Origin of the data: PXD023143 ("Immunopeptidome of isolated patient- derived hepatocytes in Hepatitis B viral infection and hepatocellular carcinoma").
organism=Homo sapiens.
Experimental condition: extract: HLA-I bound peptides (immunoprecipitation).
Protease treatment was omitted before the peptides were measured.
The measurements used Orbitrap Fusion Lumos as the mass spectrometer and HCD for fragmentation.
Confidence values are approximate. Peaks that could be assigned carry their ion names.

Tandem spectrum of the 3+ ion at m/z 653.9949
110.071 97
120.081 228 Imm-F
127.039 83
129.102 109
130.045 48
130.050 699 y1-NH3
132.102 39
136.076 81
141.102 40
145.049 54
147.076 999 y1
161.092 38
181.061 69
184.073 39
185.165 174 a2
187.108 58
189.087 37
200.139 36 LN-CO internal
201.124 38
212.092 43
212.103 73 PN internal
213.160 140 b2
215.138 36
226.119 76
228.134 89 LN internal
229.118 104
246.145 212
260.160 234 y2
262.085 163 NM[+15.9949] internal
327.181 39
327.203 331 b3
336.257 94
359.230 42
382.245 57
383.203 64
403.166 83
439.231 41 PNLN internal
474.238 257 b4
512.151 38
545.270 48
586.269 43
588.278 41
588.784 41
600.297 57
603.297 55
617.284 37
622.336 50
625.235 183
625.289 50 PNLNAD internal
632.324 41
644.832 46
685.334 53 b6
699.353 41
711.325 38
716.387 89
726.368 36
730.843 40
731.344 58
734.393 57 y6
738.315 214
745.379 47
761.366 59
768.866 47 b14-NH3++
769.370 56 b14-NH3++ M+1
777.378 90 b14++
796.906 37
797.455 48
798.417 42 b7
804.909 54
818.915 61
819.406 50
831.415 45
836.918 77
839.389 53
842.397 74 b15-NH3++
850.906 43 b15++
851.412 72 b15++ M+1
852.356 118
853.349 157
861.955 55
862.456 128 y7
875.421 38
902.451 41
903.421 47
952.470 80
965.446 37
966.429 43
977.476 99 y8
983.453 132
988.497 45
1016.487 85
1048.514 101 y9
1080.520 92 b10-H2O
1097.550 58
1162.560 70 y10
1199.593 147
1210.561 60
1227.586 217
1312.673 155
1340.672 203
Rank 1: VLNM[+15.9949]PNLNADQRNGFIQ
ID confidence: high, 99%
Modified residues: oxidation on M4 | Formula: C83H134N26O27S | Monoisotopic mass: 1958.9632 Da | Intensity explained: 47% | Bond coverage: 12 of 16 | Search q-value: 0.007 | Species: Staphylococcus aureus